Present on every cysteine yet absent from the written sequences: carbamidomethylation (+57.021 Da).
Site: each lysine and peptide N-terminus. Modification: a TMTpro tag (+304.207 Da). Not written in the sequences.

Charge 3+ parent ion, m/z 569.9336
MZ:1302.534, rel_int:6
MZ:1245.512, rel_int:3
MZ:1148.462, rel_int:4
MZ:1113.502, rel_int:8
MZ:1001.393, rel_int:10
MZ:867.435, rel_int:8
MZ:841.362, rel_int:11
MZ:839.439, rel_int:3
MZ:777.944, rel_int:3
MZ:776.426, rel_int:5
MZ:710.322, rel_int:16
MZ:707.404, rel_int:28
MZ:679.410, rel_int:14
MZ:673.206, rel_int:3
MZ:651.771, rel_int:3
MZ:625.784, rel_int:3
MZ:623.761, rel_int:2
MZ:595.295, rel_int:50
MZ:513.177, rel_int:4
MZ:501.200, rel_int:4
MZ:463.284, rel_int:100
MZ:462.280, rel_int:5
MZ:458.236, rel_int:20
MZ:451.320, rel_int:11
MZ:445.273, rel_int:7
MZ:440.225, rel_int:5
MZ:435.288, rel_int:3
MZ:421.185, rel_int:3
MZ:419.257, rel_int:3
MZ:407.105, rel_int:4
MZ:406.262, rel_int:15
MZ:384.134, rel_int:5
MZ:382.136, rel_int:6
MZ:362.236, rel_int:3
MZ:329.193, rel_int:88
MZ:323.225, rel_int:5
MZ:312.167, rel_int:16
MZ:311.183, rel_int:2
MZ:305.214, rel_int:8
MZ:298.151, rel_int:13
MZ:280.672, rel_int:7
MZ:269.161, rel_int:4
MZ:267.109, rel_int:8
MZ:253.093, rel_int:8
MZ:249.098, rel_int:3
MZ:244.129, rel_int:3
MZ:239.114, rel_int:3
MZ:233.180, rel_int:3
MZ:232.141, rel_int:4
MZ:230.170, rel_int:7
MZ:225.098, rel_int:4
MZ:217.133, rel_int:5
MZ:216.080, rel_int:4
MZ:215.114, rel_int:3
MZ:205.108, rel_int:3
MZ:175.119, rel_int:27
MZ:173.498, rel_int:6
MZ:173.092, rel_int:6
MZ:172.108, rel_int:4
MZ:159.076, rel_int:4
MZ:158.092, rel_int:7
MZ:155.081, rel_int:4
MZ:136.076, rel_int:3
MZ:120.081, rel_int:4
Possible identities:
1) TGPFCMDHEPGR, probability 99%
Mods: only the fixed ones; Matched intensity: 85%; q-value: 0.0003; Precursor neutral mass: 1706.779 Da; Order not fixed by the main ion series: none
Peak annotations:
| m/z | ion |
|---|---|
| 120.081 | Imm-F |
| 155.081 | int. GP |
| 158.092 | y_1-NH3 |
| 175.119 | y_1 |
| 215.114 | y_2-NH3 |
| 225.098 | int. DH-CO |
| 232.141 | y_2 |
| 239.114 | int. HE-CO |
| 249.098 | int. HE-H2O |
| 253.093 | int. DH |
| 267.109 | int. HE |
| 298.151 | y_5^2 |
| 305.214 | cleaved tag |
| 311.183 | y_3-H2O |
| 312.167 | y_3-NH3 |
| 329.193 | y_3 |
| 382.136 | int. DHE |
| 384.134 | int. MDH |
| 406.262 | b_1 |
| 407.105 | int. CMD |
| 421.185 | y_7^2 |
| 435.288 | a_2 |
| 440.225 | y_4-H2O |
| 445.273 | b_2-H2O |
| 458.236 | y_4 |
| 463.284 | b_2 |
| 501.200 | y_8^2 |
| 513.177 | int. MDHE |
| 595.295 | y_5 |
| 625.784 | b_8^2 |
| 651.771 | y_11^2 |
| 679.410 | a_4 |
| 707.404 | b_4 |
| 710.322 | y_6 |
| 839.439 | a_5 |
| 841.362 | y_7 |
| 867.435 | b_5 |
| 1001.393 | y_8 |
| 1113.502 | b_7 |
| 1148.462 | y_9 |
| 1245.512 | y_10 |
| 1302.534 | y_11 |

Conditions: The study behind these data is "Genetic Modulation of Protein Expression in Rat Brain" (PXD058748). Sample species: Rattus norvegicus. Sample details: material: whole brain. Protease for the digest: trypsin. The mass spectrometer used was Orbitrap Fusion, with HCD as the fragmentation method.